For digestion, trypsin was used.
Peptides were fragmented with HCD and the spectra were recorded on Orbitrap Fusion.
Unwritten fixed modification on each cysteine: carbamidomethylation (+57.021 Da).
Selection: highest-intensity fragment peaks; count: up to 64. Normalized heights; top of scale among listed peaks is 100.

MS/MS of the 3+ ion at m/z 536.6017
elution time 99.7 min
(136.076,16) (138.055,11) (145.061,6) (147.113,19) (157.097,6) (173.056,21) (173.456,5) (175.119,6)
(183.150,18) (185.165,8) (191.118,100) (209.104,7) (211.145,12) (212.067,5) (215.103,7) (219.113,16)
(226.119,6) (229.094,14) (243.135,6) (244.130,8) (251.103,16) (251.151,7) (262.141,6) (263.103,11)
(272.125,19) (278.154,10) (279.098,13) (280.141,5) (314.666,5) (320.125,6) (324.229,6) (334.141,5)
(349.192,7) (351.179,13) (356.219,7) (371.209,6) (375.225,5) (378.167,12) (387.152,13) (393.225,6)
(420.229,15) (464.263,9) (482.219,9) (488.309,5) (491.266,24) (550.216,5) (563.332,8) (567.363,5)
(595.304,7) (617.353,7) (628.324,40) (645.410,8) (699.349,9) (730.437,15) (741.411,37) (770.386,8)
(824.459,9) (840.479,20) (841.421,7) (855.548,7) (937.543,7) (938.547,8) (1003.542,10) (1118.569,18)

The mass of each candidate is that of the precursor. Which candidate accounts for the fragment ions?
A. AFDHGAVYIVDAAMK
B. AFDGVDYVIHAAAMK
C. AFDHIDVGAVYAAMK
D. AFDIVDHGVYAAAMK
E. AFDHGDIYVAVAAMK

Final answer: B, AFDGVDYVIHAAAMK. A count of matched b and y ions gives 6 for A, 14 for B, 6 for C, 7 for D and 6 for E.

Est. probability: 0.99
Fragment matches: 136.076 (imm. Y) | 145.061 (internal DG-CO) | 147.113 (y1) | 157.097 (internal GV) | 173.056 (internal DG) | 191.118 (a2) | 209.104 (internal HA) | 215.103 (internal VD) | 219.113 (b2) | 251.103 (internal DY-CO) | 251.151 (internal IH) | 263.103 (internal FD) | 272.125 (internal DGV) | 278.154 (y2) | 279.098 (internal DY) | 280.141 (internal HAA) | 314.666 (y6^2) | 320.125 (internal FDG) | 334.141 (b3) | 349.192 (y3) | 351.179 (internal HAAA) | 371.209 (y7^2) | 378.167 (internal VDY) | 387.152 (internal DGVD) | 393.225 (internal IHAA) | 420.229 (y4) | 491.266 (y5) | 628.324 (y6) | 741.411 (y7) | 840.479 (y8) | 1003.542 (y9) | 1118.569 (y10)
Looks chimeric with: NNILELIDK [z=2] - 229.094 (b2) | 262.141 (y2) | 375.225 (y3) | 488.309 (y4) | 617.353 (y5) | 730.437 (y6)